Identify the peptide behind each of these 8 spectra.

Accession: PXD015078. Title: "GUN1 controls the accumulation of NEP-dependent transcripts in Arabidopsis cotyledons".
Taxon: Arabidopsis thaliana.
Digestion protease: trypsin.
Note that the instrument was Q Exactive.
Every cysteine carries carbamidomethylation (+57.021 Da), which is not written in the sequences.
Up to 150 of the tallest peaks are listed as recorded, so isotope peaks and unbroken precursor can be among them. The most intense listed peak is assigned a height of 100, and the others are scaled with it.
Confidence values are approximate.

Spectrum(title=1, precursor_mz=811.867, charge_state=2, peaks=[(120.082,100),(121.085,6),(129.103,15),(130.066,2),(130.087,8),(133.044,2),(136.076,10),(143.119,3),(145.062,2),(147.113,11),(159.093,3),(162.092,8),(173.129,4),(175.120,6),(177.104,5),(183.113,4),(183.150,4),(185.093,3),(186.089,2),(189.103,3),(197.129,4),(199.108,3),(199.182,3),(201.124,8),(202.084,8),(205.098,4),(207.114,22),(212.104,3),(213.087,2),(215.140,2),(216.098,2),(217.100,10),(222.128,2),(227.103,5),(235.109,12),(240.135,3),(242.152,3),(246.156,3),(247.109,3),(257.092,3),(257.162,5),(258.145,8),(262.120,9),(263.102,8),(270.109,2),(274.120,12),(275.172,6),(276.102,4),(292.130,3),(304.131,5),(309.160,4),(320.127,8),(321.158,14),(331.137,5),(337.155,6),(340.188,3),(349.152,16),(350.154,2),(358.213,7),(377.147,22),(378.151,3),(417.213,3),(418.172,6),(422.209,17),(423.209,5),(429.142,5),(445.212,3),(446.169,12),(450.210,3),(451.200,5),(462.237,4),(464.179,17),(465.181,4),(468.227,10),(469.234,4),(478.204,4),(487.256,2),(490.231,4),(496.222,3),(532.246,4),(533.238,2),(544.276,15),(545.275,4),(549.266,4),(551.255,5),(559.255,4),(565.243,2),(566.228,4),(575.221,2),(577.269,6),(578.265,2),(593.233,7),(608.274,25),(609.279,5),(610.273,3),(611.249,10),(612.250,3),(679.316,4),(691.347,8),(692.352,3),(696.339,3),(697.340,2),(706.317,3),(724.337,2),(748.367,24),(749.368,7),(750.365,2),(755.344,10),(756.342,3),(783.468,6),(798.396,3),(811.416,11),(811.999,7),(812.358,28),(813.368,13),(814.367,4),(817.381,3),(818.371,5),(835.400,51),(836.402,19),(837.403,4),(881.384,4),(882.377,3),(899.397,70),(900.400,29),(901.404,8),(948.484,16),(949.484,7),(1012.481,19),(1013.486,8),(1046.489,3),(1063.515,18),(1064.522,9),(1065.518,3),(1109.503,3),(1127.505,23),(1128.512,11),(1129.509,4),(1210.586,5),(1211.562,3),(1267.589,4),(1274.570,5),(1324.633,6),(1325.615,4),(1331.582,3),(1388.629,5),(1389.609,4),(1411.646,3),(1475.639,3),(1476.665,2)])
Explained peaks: 120.082 is imm. F, 121.085 is imm. F isotope, 129.103 is y1-H2O, 130.087 is y1-NH3, 145.062 is int SG, 147.113 is y1, 173.129 is int IS-CO, 177.104 is int GF-CO, 183.113 is int IS-H2O, 201.124 is int IS, 202.084 is int SGG, 205.098 is int GF, 207.114 is a2, 217.100 is b2-H2O, 235.109 is b2, 257.162 is y2-H2O, 258.145 is y2-NH3, 262.120 is int GGF, 263.102 is int FD, 274.120 is b3-H2O, 275.172 is y2, 276.102 is int M[Oxidation]Q, 292.130 is b3, 320.127 is int GFD, 321.158 is a4, 331.137 is b4-H2O, 349.152 is b4, 350.154 is b4 isotope, 358.213 is y3-CH4SO, 377.147 is int GGFD, 378.151 is int GGFD isotope, 422.209 is y3, 423.209 is y3 isotope, 468.227 is a5, 469.234 is a5 isotope, 487.256 is y4-CH4SO, 496.222 is b5, 533.238 is y4-H2O, 544.276 is y5-CH4SO, 545.275 is y5-CH4SO isotope, 551.255 is y4, 593.233 is b6-H2O, 608.274 is y5, 609.279 is y5 isotope, 611.249 is b6, 612.250 is b6 isotope, 691.347 is y6-CH4SO, 692.352 is y6-CH4SO isotope, 696.339 is a7, 697.340 is a7 isotope, 706.317 is b7-H2O, 724.337 is b7, 748.367 is y7-CH4SO, 749.368 is y7-CH4SO isotope, 750.365 is y7-CH4SO 2nd isotope, 755.344 is y6, 756.342 is y6 isotope, 835.400 is y8-CH4SO, 836.402 is y8-CH4SO isotope, 837.403 is y8-CH4SO 2nd isotope, 881.384 is y8-H2O, 899.397 is y8, 900.400 is y8 isotope, 901.404 is y8 2nd isotope, 948.484 is y9-CH4SO, 949.484 is y9-CH4SO isotope, 1012.481 is y9, 1013.486 is y9 isotope, 1063.515 is y10-CH4SO, 1064.522 is y10-CH4SO isotope, 1065.518 is y10-CH4SO 2nd isotope, 1109.503 is y10-H2O, 1127.505 is y10, 1128.512 is y10 isotope, 1129.509 is y10 2nd isotope, 1210.586 is y11-CH4SO, 1274.570 is y11, 1388.629 is y13, 1411.646 is y14-CH4SO, 1475.639 is y14
Leading candidate: FSGGFDISGFGEM[Oxidation]QK [near certain, 99%]
Monoisotopic mass: 1621.7083 Da
Matched intensity: 73%

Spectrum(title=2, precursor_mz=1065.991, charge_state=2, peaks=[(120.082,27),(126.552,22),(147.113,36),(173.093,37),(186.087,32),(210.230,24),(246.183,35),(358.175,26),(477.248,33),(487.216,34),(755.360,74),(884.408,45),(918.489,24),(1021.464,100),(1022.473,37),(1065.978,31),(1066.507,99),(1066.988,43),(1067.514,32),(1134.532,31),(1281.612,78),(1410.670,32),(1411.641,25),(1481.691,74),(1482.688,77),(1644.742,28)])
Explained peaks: 120.082 is imm. F, 147.113 is y1, 173.093 is b2, 186.087 is int GQ, 246.183 is y2, 358.175 is b4, 477.248 is y4, 487.216 is b5, 755.360 is y6, 884.408 is y7, 1021.464 is y8, 1022.473 is y8 isotope, 1134.532 is y9, 1281.612 is y10, 1410.670 is y11, 1481.691 is y12, 1482.688 is y12 isotope, 1644.742 is y13
Leading candidate: ATGQEYAEFLHEFMCAVK [near certain, 99%]
Monoisotopic mass: 2129.9550 Da
Matched intensity: 74%

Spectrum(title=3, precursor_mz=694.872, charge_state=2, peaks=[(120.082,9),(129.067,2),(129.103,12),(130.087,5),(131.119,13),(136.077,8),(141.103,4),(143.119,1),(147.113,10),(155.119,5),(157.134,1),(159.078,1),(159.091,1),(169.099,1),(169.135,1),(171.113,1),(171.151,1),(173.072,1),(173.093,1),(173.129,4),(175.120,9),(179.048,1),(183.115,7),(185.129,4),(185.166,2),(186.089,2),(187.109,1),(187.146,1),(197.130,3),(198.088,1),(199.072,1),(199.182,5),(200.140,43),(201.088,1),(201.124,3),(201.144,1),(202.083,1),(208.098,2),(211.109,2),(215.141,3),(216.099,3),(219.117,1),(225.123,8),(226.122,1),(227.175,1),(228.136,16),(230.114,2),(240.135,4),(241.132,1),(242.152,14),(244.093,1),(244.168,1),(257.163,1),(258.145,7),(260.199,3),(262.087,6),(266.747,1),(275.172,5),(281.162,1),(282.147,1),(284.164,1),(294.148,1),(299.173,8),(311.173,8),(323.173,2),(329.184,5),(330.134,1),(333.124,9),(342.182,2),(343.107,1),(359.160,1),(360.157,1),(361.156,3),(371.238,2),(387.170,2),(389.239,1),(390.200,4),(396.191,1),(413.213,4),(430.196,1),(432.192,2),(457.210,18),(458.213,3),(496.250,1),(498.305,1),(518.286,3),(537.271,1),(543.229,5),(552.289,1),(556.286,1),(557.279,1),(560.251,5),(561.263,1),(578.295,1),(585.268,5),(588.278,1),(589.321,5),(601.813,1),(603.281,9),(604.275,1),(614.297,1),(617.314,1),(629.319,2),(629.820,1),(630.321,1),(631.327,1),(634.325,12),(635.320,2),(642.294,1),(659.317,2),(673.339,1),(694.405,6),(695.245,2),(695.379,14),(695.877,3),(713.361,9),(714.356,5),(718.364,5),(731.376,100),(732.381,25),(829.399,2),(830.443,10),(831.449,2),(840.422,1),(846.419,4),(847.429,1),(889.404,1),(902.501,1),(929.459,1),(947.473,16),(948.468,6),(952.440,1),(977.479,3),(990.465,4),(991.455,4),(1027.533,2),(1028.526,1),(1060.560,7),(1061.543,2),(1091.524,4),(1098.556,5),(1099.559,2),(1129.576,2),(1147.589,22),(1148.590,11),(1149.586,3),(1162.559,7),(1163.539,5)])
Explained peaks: 129.103 is y1-H2O, 130.087 is y1-NH3, 147.113 is y1, 225.123 is b2-NH3, 242.152 is b2, 260.199 is y2, 311.173 is b3-H2O, 329.184 is b3, 330.134 is int EAE, 359.160 is int TQE, 389.239 is y3, 430.196 is int TQEA, 518.286 is y4, 589.321 is y5, 629.319 is y11-H2O++, 629.820 is y11-H2O++ isotope, 630.321 is y11-H2O++ 2nd isotope, 718.364 is y6, 829.399 is y7-NH3, 846.419 is y7, 847.429 is y7 isotope, 929.459 is y8-H2O, 947.473 is y8, 948.468 is y8 isotope, 1060.560 is y9, 1129.576 is y10-H2O, 1147.589 is y10, 1148.590 is y10 isotope, 1149.586 is y10 2nd isotope
Leading candidate: LQSITQEAEELK [near certain, 99%]
Monoisotopic mass: 1387.7195 Da
Matched intensity: 23%

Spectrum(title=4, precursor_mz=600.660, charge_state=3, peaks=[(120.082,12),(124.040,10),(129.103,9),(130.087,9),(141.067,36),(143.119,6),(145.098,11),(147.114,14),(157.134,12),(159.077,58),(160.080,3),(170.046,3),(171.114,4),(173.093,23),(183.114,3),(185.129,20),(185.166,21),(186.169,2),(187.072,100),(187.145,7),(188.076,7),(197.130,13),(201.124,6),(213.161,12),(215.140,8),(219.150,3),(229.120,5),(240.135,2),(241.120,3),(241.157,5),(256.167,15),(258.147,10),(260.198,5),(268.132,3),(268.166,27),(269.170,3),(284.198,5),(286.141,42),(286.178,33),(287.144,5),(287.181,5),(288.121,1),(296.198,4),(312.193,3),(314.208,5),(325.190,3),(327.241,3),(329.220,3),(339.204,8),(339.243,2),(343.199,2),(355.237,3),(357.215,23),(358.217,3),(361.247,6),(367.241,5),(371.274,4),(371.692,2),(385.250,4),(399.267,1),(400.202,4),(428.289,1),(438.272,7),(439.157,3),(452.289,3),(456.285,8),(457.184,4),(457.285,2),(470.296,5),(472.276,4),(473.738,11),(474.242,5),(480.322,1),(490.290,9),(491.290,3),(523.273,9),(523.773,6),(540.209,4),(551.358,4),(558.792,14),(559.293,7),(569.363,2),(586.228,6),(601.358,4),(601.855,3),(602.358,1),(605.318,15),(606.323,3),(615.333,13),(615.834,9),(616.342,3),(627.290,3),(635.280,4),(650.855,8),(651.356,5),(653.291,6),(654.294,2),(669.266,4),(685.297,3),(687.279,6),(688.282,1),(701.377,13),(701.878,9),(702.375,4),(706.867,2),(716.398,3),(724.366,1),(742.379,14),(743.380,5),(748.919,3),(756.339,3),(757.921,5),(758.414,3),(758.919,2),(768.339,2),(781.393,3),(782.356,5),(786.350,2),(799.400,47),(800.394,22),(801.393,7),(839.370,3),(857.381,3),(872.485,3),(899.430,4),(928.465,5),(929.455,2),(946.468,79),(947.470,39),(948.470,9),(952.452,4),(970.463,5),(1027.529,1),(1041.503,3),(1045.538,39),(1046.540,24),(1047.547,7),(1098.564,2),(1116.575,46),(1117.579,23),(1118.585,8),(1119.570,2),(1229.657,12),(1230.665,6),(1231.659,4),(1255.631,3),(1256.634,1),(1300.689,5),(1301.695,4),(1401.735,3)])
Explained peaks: 120.082 is imm. F, 129.103 is y1-H2O, 130.087 is y1-NH3, 143.119 is int AV-CO, 145.098 is int TA-CO, 147.114 is y1, 157.134 is int AL-CO, 159.077 is a2, 160.080 is a2 isotope, 171.114 is int AV, 173.093 is int TA, 185.129 is int AL, 185.166 is int VL-CO, 186.169 is int VL-CO isotope, 187.072 is b2, 187.145 is int LT-CO, 188.076 is b2 isotope, 197.130 is int LT-H2O, 201.124 is int EV-CO, 213.161 is int VL, 215.140 is int LT, 229.120 is int EV, 256.167 is int ALA, 258.147 is a3, 260.198 is y2, 268.132 is b3-H2O, 268.166 is int LTA-H2O, 269.170 is int LTA-H2O isotope, 284.198 is int LAV, 286.141 is b3, 286.178 is int LTA, 287.144 is b3 isotope, 287.181 is int LTA isotope, 296.198 is int VLT-H2O, 314.208 is int VLT, 355.237 is int ALAV, 357.215 is int TALA, 358.217 is int TALA isotope, 361.247 is y3, 371.692 is y6++, 385.250 is int VLTA, 400.202 is y7++, 439.157 is int GHDE, 457.184 is int FGHD, 472.276 is y4-H2O, 473.738 is y8++, 474.242 is y8++ isotope, 490.290 is y4, 491.290 is y4 isotope, 523.273 is y9++, 523.773 is y9++ isotope, 558.792 is y10++, 559.293 is y10++ isotope, 605.318 is y5, 606.323 is y5 isotope, 615.333 is y11++, 615.834 is y11++ isotope, 650.855 is y12++, 651.356 is y12++ isotope, 701.377 is y13++, 701.878 is y13++ isotope, 702.375 is y13++ 2nd isotope, 724.366 is y6-H2O, 742.379 is y6, 743.380 is y6 isotope, 748.919 is y14-H2O++, 757.921 is y14++, 781.393 is y7-H2O, 799.400 is y7, 928.465 is y8-H2O, 946.468 is y8, 947.470 is y8 isotope, 948.470 is y8 2nd isotope, 1027.529 is y9-H2O, 1045.538 is y9, 1046.540 is y9 isotope, 1047.547 is y9 2nd isotope, 1098.564 is y10-H2O, 1116.575 is y10, 1117.579 is y10 isotope, 1118.585 is y10 2nd isotope, 1229.657 is y11, 1230.665 is y11 isotope, 1231.659 is y11 2nd isotope, 1300.689 is y12, 1301.695 is y12 isotope, 1401.735 is y13
Leading candidate: GEVLTALAVFGHDETLK [near certain, 99%]
Monoisotopic mass: 1798.9465 Da
Matched intensity: 80%

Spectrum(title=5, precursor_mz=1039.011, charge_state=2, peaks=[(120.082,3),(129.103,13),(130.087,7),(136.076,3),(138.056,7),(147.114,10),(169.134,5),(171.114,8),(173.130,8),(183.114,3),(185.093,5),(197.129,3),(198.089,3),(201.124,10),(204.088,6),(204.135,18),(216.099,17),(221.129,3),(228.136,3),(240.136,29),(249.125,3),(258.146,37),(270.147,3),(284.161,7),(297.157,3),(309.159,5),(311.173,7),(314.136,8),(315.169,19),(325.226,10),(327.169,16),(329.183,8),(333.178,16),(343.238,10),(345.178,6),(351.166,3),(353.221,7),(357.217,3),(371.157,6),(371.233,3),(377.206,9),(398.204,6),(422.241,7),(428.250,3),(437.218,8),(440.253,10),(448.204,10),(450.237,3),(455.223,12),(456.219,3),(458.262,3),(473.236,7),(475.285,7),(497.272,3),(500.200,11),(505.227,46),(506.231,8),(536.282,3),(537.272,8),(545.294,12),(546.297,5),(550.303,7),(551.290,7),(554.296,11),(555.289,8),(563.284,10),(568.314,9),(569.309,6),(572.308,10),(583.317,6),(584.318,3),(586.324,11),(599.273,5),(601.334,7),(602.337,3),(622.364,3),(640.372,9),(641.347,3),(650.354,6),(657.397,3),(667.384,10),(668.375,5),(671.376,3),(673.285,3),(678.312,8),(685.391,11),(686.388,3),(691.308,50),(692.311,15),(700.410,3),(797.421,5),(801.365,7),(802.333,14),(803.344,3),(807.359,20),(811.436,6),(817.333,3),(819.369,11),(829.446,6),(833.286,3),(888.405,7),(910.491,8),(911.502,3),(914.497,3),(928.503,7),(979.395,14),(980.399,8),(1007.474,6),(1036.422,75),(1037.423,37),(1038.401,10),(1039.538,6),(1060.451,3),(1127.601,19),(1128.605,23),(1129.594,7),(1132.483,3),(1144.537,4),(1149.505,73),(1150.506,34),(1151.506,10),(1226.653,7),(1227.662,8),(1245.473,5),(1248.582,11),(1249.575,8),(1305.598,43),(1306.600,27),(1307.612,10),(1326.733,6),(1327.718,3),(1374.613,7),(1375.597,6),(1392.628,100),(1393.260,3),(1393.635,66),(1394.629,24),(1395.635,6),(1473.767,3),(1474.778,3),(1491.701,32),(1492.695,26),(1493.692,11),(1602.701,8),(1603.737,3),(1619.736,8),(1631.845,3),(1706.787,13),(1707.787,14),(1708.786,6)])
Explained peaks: 129.103 is y1-H2O, 130.087 is y1-NH3, 147.114 is y1, 171.114 is b2, 173.130 is int SL-CO, 183.114 is int SL-H2O, 198.089 is int SQ-H2O, 201.124 is int SL, 204.135 is y2, 216.099 is int SQ, 228.136 is int QV, 240.136 is b3-H2O, 258.146 is b3, 311.173 is int LSQ-H2O, 315.169 is y3-H2O, 329.183 is int LSQ, 333.178 is y3, 343.238 is a4, 345.178 is int GSLS, 353.221 is b4-H2O, 357.217 is int SGVL, 371.233 is b4, 428.250 is int LSQV, 440.253 is b5-H2O, 448.204 is y4, 458.262 is b5, 505.227 is y5, 506.231 is y5 isotope, 568.314 is b6-H2O, 586.324 is b6, 657.397 is a7, 667.384 is b7-H2O, 685.391 is b7, 686.388 is b7 isotope, 691.308 is y6, 692.311 is y6 isotope, 801.365 is y7-H2O, 802.333 is y7-NH3, 811.436 is b9-H2O, 819.369 is y7, 829.446 is b9, 928.503 is b10, 979.395 is y8, 980.399 is y8 isotope, 1036.422 is y9, 1037.423 is y9 isotope, 1132.483 is y10-NH3, 1149.505 is y10, 1150.506 is y10 isotope, 1151.506 is y10 2nd isotope, 1248.582 is y11, 1249.575 is y11 isotope, 1305.598 is y12, 1306.600 is y12 isotope, 1307.612 is y12 2nd isotope, 1374.613 is y13-H2O, 1375.597 is y13-NH3, 1392.628 is y13, 1393.635 is y13 isotope, 1394.629 is y13 2nd isotope, 1395.635 is y13 3rd isotope, 1491.701 is y14, 1492.695 is y14 isotope, 1493.692 is y14 2nd isotope, 1619.736 is y15, 1706.787 is y16, 1707.787 is y16 isotope, 1708.786 is y16 2nd isotope
Leading candidate: IGSLSQVSGVLGCQWGDEGK [near certain, 99%]
Monoisotopic mass: 2075.9946 Da
Matched intensity: 69%

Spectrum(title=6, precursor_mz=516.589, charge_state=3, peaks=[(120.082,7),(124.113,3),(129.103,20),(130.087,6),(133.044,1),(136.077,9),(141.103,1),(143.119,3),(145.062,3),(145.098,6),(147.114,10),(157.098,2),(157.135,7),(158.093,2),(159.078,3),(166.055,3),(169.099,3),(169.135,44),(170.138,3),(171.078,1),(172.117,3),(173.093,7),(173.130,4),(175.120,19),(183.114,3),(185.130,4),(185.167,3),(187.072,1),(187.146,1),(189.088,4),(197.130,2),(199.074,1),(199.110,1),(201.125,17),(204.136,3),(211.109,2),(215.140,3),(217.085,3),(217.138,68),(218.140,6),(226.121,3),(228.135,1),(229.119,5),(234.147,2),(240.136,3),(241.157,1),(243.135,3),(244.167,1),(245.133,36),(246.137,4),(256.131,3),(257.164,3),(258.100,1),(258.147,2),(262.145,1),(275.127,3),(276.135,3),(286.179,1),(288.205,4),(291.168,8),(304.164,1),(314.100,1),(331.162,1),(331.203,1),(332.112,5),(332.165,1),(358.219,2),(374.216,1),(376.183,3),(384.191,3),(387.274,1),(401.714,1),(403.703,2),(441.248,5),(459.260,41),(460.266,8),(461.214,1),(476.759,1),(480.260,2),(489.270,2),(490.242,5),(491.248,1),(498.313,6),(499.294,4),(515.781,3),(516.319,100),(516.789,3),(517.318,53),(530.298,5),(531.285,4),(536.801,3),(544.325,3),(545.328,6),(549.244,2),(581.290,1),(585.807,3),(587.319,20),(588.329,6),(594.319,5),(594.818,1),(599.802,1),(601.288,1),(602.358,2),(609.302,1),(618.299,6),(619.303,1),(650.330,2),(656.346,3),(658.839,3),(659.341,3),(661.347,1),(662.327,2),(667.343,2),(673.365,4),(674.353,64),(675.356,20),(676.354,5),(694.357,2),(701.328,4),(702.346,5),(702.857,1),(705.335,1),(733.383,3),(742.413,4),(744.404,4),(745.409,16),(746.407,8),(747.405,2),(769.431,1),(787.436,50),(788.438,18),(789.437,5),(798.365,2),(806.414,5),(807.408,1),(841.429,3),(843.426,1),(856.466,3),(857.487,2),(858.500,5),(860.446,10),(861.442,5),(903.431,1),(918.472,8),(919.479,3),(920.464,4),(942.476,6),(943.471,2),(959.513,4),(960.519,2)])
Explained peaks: 145.062 is b2, 158.093 is y1-NH3, 175.120 is y1, 304.164 is y2, 480.260 is y7++, 490.242 is y3, 491.248 is y3 isotope, 536.801 is y8++, 585.807 is y9-NH3++, 594.319 is y9++, 594.818 is y9++ isotope, 601.288 is y4-NH3, 618.299 is y4, 619.303 is y4 isotope, 650.330 is y10-NH3++, 658.839 is y10++, 659.341 is y10++ isotope, 702.346 is y11++, 843.426 is y6-NH3, 860.446 is y6, 861.442 is y6 isotope, 942.476 is y7-NH3, 943.471 is y7-NH3 isotope, 959.513 is y7, 960.519 is y7 isotope
Leading candidate: GSSEDLVNKQWER [very likely, 90%]
Monoisotopic mass: 1546.7376 Da
Matched intensity: 9%

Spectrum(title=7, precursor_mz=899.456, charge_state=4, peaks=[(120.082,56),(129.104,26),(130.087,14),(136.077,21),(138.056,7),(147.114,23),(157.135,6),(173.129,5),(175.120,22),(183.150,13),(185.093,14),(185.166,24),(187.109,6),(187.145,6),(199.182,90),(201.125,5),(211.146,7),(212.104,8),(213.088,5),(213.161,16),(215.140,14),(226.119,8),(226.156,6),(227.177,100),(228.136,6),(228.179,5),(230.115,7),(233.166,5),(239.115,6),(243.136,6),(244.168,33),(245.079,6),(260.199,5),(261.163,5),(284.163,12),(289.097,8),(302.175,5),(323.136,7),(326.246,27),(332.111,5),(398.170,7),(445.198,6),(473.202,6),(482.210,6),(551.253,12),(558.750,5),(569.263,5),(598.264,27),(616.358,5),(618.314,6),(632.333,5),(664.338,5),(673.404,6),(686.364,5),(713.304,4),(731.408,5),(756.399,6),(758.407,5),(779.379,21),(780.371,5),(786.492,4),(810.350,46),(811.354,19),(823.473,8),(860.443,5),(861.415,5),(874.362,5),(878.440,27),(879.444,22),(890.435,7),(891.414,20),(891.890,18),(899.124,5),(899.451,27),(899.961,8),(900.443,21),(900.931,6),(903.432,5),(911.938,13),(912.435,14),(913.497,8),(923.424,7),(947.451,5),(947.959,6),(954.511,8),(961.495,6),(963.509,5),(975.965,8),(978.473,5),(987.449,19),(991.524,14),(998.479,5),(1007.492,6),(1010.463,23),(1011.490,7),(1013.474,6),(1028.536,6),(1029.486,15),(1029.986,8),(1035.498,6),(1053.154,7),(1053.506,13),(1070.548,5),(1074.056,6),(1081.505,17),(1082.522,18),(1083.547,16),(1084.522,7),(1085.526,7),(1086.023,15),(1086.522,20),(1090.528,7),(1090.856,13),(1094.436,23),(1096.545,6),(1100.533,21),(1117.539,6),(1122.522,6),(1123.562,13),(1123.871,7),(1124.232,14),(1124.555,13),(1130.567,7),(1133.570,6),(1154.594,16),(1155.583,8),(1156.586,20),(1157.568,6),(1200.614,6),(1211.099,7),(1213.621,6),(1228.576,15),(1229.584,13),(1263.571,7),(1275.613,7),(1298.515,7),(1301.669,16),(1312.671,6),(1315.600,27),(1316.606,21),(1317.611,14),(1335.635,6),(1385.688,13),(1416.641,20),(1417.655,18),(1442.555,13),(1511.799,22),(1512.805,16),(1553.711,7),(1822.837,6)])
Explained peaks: 120.082 is imm. F, 136.077 is imm. Y, 175.120 is y1, 199.182 is a2, 227.177 is b2, 228.179 is b2 isotope, 326.246 is b3, 332.111 is int SDE, 445.198 is int LSDE, 598.264 is y4, 713.304 is y5, 810.350 is y6, 811.354 is y6 isotope, 899.451 is precursor++++, 903.432 is y16-NH3++, 911.938 is y16++, 912.435 is y16++ isotope, 923.424 is y7, 947.451 is y17++, 947.959 is y17++ isotope, 961.495 is b26+++, 1010.463 is y8, 1081.505 is y9, 1085.526 is y19++, 1086.023 is y19++ isotope, 1086.522 is y19++ 2nd isotope, 1090.528 is y28+++, 1090.856 is y28+++ isotope, 1123.562 is y29+++, 1133.570 is y20-NH3++, 1228.576 is y10, 1229.584 is y10 isotope, 1312.671 is b11, 1315.600 is y11, 1316.606 is y11 isotope, 1317.611 is y11 2nd isotope, 1416.641 is y12, 1417.655 is y12 isotope, 1553.711 is y13, 1822.837 is y16
Leading candidate: LLVLSDEIYEHIIYAPATHTSFASLPDMYER [near certain, 99%]
Monoisotopic mass: 3593.7752 Da
Matched intensity: 42%

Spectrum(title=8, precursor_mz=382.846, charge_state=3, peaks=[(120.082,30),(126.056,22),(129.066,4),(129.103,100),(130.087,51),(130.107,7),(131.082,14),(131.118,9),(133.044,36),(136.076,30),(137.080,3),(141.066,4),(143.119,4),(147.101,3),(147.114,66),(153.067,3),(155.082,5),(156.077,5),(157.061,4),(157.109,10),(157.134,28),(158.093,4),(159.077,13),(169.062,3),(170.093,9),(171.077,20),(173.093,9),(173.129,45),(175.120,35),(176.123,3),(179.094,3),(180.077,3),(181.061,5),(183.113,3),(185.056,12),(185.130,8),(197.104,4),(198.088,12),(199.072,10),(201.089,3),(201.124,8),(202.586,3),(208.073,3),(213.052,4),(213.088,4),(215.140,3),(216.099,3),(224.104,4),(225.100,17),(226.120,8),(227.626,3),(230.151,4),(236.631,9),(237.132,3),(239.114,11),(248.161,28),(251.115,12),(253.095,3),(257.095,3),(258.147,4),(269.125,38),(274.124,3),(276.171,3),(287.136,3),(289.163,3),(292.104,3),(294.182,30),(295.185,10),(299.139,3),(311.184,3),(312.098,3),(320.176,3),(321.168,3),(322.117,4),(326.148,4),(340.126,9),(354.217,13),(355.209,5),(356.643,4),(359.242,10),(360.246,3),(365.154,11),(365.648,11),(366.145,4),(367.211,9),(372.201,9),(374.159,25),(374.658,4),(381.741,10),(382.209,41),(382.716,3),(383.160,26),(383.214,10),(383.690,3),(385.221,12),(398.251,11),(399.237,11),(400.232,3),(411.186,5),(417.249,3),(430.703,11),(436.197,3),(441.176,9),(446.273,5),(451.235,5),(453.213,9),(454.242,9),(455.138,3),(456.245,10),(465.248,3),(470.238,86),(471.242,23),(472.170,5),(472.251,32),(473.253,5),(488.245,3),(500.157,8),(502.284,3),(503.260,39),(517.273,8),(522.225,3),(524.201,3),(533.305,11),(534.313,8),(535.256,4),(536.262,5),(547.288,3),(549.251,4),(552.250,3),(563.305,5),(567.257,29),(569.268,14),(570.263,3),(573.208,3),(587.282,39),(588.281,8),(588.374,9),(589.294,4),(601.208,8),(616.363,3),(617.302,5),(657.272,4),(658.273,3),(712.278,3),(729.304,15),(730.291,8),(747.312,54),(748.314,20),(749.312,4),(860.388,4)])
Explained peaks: 129.103 is y1-H2O, 130.087 is y1-NH3, 130.107 is y1-H2O isotope, 133.044 is imm. C(cam), 147.114 is y1, 198.088 is b2-H2O, 199.072 is b2-NH3, 216.099 is b2, 227.626 is y4-H2O++, 230.151 is y2-H2O, 236.631 is y4++, 237.132 is y4++ isotope, 248.161 is y2, 269.125 is b3-H2O, 287.136 is b3, 322.117 is int DSH-H2O, 326.148 is int SHT, 340.126 is int DSH, 365.154 is y6-H2O++, 365.648 is y6-NH3++, 367.211 is y3-H2O, 374.159 is y6++, 374.658 is y6++ isotope, 385.221 is y3, 430.703 is y7++, 441.176 is int DSHT, 454.242 is y4-H2O, 472.251 is y4, 473.253 is y4 isotope, 500.157 is int CDSH, 569.268 is y5-H2O, 570.263 is y5-NH3, 587.282 is y5, 588.281 is y5 isotope, 657.272 is b6-H2O, 658.273 is b6-H2O isotope, 729.304 is y6-H2O, 730.291 is y6-NH3, 747.312 is y6, 748.314 is y6 isotope, 749.312 is y6 2nd isotope, 860.388 is y7
Leading candidate: QSALCDSHTK [near certain, 99%]
Monoisotopic mass: 1145.5135 Da
Matched intensity: 41%